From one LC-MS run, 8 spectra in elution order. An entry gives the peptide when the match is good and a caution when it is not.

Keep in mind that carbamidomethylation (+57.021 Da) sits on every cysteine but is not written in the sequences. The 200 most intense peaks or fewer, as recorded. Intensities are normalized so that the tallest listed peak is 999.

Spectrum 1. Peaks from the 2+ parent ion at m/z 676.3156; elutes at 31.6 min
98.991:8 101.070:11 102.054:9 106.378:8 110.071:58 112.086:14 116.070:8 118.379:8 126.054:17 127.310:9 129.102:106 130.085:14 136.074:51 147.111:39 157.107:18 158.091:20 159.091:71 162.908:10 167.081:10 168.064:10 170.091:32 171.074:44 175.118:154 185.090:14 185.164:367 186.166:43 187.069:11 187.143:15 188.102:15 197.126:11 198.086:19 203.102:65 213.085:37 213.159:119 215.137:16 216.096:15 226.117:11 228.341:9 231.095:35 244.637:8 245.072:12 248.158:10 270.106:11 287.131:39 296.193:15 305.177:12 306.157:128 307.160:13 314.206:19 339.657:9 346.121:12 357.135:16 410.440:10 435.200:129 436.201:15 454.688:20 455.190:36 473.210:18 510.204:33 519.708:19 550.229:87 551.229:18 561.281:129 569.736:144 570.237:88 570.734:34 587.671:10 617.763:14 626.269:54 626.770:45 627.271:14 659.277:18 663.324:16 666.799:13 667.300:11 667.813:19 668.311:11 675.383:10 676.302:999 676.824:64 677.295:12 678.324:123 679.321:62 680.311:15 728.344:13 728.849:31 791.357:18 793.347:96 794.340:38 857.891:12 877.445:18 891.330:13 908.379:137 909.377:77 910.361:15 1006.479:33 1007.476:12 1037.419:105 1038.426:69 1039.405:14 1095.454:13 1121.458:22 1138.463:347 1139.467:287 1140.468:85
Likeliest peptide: VITEDDKDEMR isolated at M+1 (prob. 99%)
Modified residues: none
Fragment assignments: y1 = 175.12, y2 = 306.16, y3 = 435.20, y4 = 550.23, y5 = 678.32, y6 = 793.35, y7 = 908.38, y7++ = 454.69, y8 = 1037.42, y9 = 1138.46, y9++ = 569.74, y10++ = 626.27, b2 = 213.16, b3 = 314.21, y1-H2O = 157.11, y1-NH3 = 158.09, y8-H2O++ = 510.20, y10-NH3++ = 617.76, b3-H2O = 296.19, a2 = 185.16, prec-H2O++ = 666.80, internal-IT-CO = 187.14, internal-IT-H2O = 197.13, internal-TE-CO = 203.10, internal-TE-H2O = 213.09, internal-IT = 215.14, internal-TE = 231.10, internal-TED = 346.12, imm. E = 102.05, imm. R-NH3 = 112.09, a2 13C = 186.17, y2 13C = 307.16, y3 13C = 436.20, y7++ 13C = 455.19, y4 13C = 551.23, y9++ 13C = 570.24, y9++ 13C2 = 570.73, y10++ 13C = 626.77, y10++ 13C2 = 627.27, prec-H2O++ 13C = 667.30, y5 13C = 679.32, y7 13C = 909.38, y8 13C = 1038.43, y9 13C = 1139.47, y9 13C2 = 1140.47

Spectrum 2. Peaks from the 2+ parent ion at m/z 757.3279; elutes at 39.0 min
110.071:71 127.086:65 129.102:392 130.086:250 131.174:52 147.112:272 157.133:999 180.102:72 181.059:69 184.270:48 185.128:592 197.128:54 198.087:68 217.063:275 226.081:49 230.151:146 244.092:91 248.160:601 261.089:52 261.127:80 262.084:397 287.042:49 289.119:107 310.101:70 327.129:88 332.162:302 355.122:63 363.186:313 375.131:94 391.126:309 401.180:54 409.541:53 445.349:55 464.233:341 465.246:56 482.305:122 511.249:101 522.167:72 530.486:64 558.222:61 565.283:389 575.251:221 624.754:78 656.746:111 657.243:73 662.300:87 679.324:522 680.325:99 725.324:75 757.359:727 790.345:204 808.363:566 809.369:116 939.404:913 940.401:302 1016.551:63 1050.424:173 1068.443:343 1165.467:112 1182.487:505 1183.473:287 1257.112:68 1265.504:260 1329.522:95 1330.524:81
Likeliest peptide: AIM[Oxidation]NEMENTTDTK (prob. 75%)
Fragment assignments: y1 = 147.11, y2 = 248.16, y3 = 363.19, y4 = 464.23, y5 = 565.28, y6 = 679.32, y7 = 808.36, y8 = 939.40, y9 = 1068.44, y10 = 1182.49, y11 = 1329.52, b2 = 185.13, b3 = 332.16, b5 = 575.25, b9 = 1050.42, y1-H2O = 129.10, y1-NH3 = 130.09, y2-H2O = 230.15, y6-NH3 = 662.30, y10-NH3 = 1165.47, y11-NH3++ = 656.75, b5-CH4SO = 511.25, b5-NH3 = 558.22, a2 = 157.13, prec-CH4SO++ = 725.32, internal-NE-H2O = 226.08, internal-NE = 244.09, internal-EM = 261.09, internal-IM[Oxidation] = 261.13, internal-M[Oxidation]N = 262.08, internal-NEM = 375.13, internal-M[Oxidation]NE = 391.13, internal-M[Oxidation]NEM = 522.17, y11-NH3++ 13C = 657.24, y6 13C = 680.33, y7 13C = 809.37, y8 13C = 940.40, y11 13C = 1330.52

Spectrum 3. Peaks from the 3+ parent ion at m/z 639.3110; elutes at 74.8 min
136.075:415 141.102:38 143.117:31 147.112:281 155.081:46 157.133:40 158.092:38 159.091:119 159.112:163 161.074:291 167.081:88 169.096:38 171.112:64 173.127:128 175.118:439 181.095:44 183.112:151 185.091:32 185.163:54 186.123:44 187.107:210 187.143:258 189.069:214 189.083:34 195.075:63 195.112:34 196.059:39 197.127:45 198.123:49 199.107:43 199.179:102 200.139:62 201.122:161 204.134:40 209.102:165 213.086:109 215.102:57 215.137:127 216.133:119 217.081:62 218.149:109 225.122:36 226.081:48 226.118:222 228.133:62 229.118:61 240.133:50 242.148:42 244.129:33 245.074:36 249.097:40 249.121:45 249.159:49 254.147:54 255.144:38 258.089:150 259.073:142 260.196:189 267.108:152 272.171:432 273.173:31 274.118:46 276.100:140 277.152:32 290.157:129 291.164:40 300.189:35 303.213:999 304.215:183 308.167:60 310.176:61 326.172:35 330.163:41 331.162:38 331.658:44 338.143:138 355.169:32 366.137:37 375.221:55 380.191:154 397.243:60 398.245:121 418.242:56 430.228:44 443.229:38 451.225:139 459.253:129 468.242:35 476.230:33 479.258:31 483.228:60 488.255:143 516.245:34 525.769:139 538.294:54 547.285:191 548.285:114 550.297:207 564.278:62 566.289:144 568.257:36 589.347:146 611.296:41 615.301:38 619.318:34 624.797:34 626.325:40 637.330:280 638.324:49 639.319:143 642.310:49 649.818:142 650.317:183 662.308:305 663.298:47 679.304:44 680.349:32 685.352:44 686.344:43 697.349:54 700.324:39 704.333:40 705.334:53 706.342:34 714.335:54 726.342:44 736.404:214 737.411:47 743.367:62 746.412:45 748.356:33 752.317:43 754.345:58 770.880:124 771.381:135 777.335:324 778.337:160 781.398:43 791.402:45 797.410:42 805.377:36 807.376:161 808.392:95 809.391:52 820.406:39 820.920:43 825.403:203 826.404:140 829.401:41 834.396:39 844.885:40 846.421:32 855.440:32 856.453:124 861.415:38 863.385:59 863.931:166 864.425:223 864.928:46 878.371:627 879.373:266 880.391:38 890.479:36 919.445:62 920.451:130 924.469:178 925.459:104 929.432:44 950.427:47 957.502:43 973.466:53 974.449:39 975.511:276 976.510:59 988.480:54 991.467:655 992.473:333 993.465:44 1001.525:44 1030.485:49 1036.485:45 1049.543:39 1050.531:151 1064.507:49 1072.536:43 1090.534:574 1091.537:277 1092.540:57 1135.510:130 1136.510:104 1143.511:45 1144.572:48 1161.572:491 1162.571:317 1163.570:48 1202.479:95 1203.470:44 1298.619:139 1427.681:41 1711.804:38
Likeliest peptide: GMSVLEHAVLTDDEDKR isolated at M+1 (prob. 99%)
Modified residues: none
Fragment assignments: y1 = 175.12, y2 = 303.21, y3 = 418.24, y4 = 547.29, y5 = 662.31, y5++ = 331.66, y6 = 777.34, y7 = 878.37, y8 = 991.47, y9 = 1090.53, y10 = 1161.57, y11 = 1298.62, y11++ = 649.82, y12 = 1427.68, y12++ = 714.34, y13++ = 770.88, y14++ = 820.41, y15++ = 863.93, b2 = 189.07, b3 = 276.10, b5 = 488.26, b7 = 754.35, b9 = 924.47, y1-NH3 = 158.09, y8-H2O = 973.47, y8-NH3 = 974.45, y9-H2O = 1072.54, y12-H2O++ = 705.33, y16-H2O++ = 920.45, b3-H2O = 258.09, b8-H2O = 807.38, a2 = 161.07, internal-AV-CO = 143.12, internal-SV-CO = 159.11, internal-SV-H2O = 169.10, internal-AV = 171.11, internal-SV = 187.11, internal-LT-CO = 187.14, internal-LT-H2O = 197.13, internal-HA = 209.10, internal-LT = 215.14, internal-DK-CO = 216.13, internal-TD = 217.08, internal-DK = 244.13, internal-DE = 245.07, internal-EH-H2O = 249.10, internal-EH = 267.11, internal-SVL = 300.19, internal-LTD = 330.16, internal-EHA = 338.14, internal-LEH = 380.19, internal-LEHA = 451.23, internal-VLEH = 479.26, y2 13C = 304.22, y4 13C = 548.29, y11++ 13C = 650.32, y13++ 13C = 771.38, y6 13C = 778.34, y15++ 13C = 864.43, y15++ 13C2 = 864.93, y7 13C = 879.37, y8 13C = 992.47, y9 13C = 1091.54, y9 13C2 = 1092.54, y10 13C = 1162.57, y10 13C2 = 1163.57

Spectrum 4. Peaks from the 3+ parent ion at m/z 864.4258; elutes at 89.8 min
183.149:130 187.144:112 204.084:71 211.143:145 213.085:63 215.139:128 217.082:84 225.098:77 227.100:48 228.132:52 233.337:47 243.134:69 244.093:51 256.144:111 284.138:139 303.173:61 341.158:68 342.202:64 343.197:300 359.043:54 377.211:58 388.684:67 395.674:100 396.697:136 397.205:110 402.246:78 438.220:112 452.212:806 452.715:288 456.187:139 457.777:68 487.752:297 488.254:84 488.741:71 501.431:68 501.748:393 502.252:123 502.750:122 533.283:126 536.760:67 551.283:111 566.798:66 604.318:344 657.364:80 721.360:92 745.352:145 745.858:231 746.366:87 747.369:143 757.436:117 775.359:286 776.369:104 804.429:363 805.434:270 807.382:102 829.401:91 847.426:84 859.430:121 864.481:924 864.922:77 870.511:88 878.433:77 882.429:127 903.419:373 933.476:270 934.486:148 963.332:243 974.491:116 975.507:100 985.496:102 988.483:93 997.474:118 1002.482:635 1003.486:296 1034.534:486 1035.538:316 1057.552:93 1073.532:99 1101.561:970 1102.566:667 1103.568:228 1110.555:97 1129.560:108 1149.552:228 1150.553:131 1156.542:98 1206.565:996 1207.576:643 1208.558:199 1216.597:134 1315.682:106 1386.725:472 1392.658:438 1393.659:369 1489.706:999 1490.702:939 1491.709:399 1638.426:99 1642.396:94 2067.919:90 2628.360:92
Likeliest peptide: IGLCHGHQVVPWGDTESLAMVQR isolated at M+1 (prob. 99%)
Modified residues: only the fixed ones
Fragment assignments: y2 = 303.17, y3 = 402.25, y4 = 533.28, y5 = 604.32, y7 = 804.43, y8 = 933.48, y9 = 1034.53, y10 = 1149.55, y11 = 1206.57, y12 = 1392.66, y13 = 1489.71, y13++ = 745.35, y21+++ = 807.38, b7 = 775.36, b8 = 903.42, b8++ = 452.21, b9 = 1002.48, b9++ = 501.75, b10 = 1101.56, b10++ = 551.28, b13++ = 721.36, b15++ = 829.40, b22++ = 1208.56, a7 = 747.37, a9 = 974.49, internal-DT = 217.08, internal-QV = 228.13, internal-PW-CO = 256.14, internal-PW = 284.14, internal-PWG = 341.16, internal-PWGD = 456.19, b8++ 13C = 452.72, b9++ 13C = 502.25, b9++ 13C2 = 502.75, y13++ 13C = 745.86, y13++ 13C2 = 746.37, b7 13C = 776.37, y7 13C = 805.43, y8 13C = 934.49, b9 13C = 1003.49, y9 13C = 1035.54, b10 13C = 1102.57, b10 13C2 = 1103.57, y10 13C = 1150.55, y11 13C = 1207.58, y12 13C = 1393.66, y13 13C = 1490.70, y13 13C2 = 1491.71

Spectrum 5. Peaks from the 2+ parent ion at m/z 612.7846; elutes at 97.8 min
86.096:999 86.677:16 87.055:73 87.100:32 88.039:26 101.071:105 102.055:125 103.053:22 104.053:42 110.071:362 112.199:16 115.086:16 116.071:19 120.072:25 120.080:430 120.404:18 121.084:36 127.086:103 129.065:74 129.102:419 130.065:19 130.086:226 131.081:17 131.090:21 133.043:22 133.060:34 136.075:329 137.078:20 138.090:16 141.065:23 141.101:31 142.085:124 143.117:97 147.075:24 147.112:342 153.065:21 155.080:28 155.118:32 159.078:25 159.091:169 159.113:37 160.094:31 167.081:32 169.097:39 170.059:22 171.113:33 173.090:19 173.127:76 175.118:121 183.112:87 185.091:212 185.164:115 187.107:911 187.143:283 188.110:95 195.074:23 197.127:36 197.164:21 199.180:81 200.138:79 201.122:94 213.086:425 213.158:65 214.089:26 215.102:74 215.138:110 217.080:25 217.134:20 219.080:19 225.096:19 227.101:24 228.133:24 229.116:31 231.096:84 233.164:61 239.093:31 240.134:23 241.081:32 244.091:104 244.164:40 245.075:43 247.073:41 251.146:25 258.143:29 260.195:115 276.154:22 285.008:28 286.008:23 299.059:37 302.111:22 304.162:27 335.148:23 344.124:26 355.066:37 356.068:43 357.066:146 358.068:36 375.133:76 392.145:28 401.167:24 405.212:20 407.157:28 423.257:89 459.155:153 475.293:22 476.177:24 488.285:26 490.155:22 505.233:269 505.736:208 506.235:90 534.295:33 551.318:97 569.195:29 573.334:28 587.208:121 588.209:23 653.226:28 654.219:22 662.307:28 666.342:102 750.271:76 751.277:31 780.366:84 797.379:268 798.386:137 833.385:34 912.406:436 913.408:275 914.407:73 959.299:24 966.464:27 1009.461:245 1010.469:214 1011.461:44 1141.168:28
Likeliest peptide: DVPDMDQYLK isolated at M+1 (prob. 99%)
Modified residues: none
Fragment assignments: y1 = 147.11, y2 = 260.20, y3 = 423.26, y4 = 551.32, y5 = 666.34, y6 = 797.38, y7 = 912.41, y8 = 1009.46, y8++ = 505.23, b2 = 215.10, y1-H2O = 129.10, y1-NH3 = 130.09, y4-NH3 = 534.30, a1 = 88.04, a2 = 187.11, internal-PD-CO = 185.09, internal-VP = 197.13, internal-PD = 213.09, internal-DM-CO = 219.08, internal-DQ = 244.09, internal-DM = 247.07, internal-PDM = 344.12, internal-MDQ = 375.13, internal-QYL = 405.21, internal-DQY = 407.16, internal-PDMD = 459.16, internal-DMDQ = 490.16, internal-PDMDQ = 587.21, internal-PDMDQY = 750.27, imm. L/I = 86.10, imm. Q = 101.07, imm. M = 104.05, imm. Y = 136.08, imm. L/I 13C = 87.10, y1-NH3 13C = 131.09, imm. Y 13C = 137.08, a2 13C = 188.11, internal-PD 13C = 214.09, y8++ 13C = 505.74, y8++ 13C2 = 506.24, internal-PDMDQ 13C = 588.21, internal-PDMDQY 13C = 751.28, y6 13C = 798.39, y7 13C = 913.41, y7 13C2 = 914.41, y8 13C = 1010.47

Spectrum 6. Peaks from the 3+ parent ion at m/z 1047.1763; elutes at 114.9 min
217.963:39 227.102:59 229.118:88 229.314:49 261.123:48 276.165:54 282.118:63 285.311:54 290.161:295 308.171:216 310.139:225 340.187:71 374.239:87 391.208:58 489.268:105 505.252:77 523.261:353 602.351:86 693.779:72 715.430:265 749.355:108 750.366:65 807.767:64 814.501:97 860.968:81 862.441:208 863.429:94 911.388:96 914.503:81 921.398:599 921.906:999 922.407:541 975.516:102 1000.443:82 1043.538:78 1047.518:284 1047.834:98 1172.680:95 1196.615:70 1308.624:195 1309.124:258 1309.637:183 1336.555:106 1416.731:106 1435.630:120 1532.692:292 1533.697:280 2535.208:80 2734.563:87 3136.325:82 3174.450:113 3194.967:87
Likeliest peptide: HAVTNPEILDECDIDDETKEVLIDNIK isolated at M+1 (prob. 90%)
Modified residues: only the fixed ones
Fragment assignments: y3 = 374.24, y4 = 489.27, y5 = 602.35, y6 = 715.43, y7 = 814.50, y10 = 1172.68, y12 = 1416.73, y22++ = 1308.62, b3 = 308.17, b5 = 523.26, b7 = 749.36, b8 = 862.44, b9 = 975.52, b3-H2O = 290.16, b4-H2O = 391.21, b5-H2O = 505.25, internal-PEI = 340.19, y22++ 13C = 1309.12

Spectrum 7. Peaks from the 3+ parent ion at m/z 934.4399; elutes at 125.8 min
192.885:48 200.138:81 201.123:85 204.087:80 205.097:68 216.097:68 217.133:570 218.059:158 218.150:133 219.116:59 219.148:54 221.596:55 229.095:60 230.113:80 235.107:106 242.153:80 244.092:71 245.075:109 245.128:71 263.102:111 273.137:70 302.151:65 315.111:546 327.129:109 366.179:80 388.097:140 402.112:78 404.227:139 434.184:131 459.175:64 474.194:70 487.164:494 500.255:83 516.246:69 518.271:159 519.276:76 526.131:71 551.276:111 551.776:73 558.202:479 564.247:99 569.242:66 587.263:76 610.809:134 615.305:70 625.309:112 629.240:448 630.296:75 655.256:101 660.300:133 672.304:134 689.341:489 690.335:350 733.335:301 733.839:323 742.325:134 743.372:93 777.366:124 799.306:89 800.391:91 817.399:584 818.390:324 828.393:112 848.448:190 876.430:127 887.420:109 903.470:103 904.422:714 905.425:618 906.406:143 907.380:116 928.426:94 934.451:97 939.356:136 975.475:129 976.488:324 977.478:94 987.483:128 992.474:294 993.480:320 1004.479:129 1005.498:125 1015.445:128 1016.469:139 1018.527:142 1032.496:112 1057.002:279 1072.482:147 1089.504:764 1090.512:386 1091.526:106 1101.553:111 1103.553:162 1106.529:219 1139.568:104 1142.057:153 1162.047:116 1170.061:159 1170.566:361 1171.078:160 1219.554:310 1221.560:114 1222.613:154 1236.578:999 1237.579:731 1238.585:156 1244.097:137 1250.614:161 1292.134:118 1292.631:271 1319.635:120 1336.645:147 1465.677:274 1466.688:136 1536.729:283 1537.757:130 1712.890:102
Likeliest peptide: CGPFGAVFRPDN[Deamidated]FVFGQSGAGNNWAK (prob. 90%)
Modified residues: deamidation on N12
Precursor mass error: +5.8 ppm
Fragment assignments: y2 = 218.15, y3 = 404.23, y4 = 518.27, y6 = 689.34, y8 = 817.40, y9 = 904.42, y10 = 1032.50, y11 = 1089.50, y12 = 1236.58, y20++ = 1106.53, y21++ = 1142.06, y22++ = 1170.57, y23++ = 1244.10, y24++ = 1292.63, b2 = 218.06, b3 = 315.11, b9 = 992.47, b12++ = 660.30, b13++ = 733.84, b20++ = 1057.00, y2-H2O = 200.14, y2-NH3 = 201.12, y6-NH3 = 672.30, y10-NH3 = 1015.45, y12-NH3 = 1219.55, y14-NH3 = 1465.68, y14-NH3++ = 733.34, y22-NH3++ = 1162.05, b10-NH3 = 1072.48, prec-H2O+++ = 928.43, internal-FG = 205.10, internal-QS = 216.10, internal-PF-CO = 217.13, internal-NN = 229.10, internal-N[Deamidated]F-CO = 235.11, internal-PF = 245.13, internal-N[Deamidated]F = 263.10, internal-GPF = 302.15, y4 13C = 519.28, y9 13C = 905.43, b9 13C = 993.48, y11 13C = 1090.51, y12 13C = 1237.58, y12 13C2 = 1238.59, y14-NH3 13C = 1466.69

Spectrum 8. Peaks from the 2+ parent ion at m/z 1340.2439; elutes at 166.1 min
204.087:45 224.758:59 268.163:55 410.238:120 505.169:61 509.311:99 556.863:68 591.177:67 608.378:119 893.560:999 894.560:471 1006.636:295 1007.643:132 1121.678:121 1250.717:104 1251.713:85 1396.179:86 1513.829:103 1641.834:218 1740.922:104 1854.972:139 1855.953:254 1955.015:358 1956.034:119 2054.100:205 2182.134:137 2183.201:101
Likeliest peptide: VVSVIGAVVDVQ[Deamidated]FDEDLPPILNALR (prob. 85%)
Modified residues: deamidation on Q12
Precursor mass error: +7.5 ppm
Fragment assignments: y8 = 893.56, y9 = 1006.64, y10 = 1121.68, y11 = 1250.72, y14 = 1641.83, y15 = 1740.92, y16 = 1855.95, y17 = 1955.02, y18 = 2054.10, y20 = 2182.13, b3-H2O = 268.16, b7-H2O = 608.38, internal-PILNA = 509.31, y8 13C = 894.56, y9 13C = 1007.64, y11 13C = 1251.71, y17 13C = 1956.03

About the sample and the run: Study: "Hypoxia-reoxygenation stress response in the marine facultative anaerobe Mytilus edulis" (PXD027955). The sample originates from Mytilus edulis. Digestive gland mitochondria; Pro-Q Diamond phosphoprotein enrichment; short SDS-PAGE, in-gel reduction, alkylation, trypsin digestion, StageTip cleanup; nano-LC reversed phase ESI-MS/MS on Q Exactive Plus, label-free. Experimental condition: material: digestive gland mitochondria; extract: phosphoprotein enrichment; treatment: hypoxia-reoxygenation (10 min anoxia, 15 min reoxygenation). Protein cleavage by trypsin.